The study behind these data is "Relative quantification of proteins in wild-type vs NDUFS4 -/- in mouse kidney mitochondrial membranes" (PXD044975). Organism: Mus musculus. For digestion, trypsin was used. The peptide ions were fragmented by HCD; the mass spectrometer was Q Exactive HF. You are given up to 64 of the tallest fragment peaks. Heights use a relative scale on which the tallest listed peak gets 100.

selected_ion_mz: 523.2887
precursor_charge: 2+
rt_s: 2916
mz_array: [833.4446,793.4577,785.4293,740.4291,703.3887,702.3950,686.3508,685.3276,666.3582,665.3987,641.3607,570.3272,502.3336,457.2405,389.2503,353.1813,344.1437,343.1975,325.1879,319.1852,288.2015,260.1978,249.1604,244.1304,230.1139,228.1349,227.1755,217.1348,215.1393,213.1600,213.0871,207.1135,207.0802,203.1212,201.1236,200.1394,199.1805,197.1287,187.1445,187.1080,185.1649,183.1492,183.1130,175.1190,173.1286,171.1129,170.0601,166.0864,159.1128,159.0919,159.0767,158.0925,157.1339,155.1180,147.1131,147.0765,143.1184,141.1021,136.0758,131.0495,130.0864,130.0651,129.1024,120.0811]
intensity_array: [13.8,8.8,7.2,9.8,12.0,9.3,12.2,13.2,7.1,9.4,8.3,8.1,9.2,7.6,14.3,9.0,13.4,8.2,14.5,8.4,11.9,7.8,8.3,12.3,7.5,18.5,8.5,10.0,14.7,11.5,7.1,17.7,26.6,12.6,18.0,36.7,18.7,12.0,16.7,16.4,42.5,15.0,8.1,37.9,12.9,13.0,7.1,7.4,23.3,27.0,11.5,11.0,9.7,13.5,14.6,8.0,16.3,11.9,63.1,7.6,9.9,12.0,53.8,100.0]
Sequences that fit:
* NITQIAVVMG (highly likely, 85%)
* something unlisted (less likely, 15%)
Modifications: none; Chemical formula: C45H80N12O14S; Calculated mass: 1044.5638 Da; Share of listed intensity explained: 11%; Backbone bonds with an ion: 6 of 9; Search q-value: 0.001; Taxon: Mus musculus; Measured neutral mass: 1044.563 Da; Cleavage: one end was not made by the enzyme
Fragment assignments: 200.1394 = a2; 207.0802 = y2; 228.1349 = b2; 457.2405 = b4; 570.3272 = b5; 641.3607 = b6; 740.4291 = b7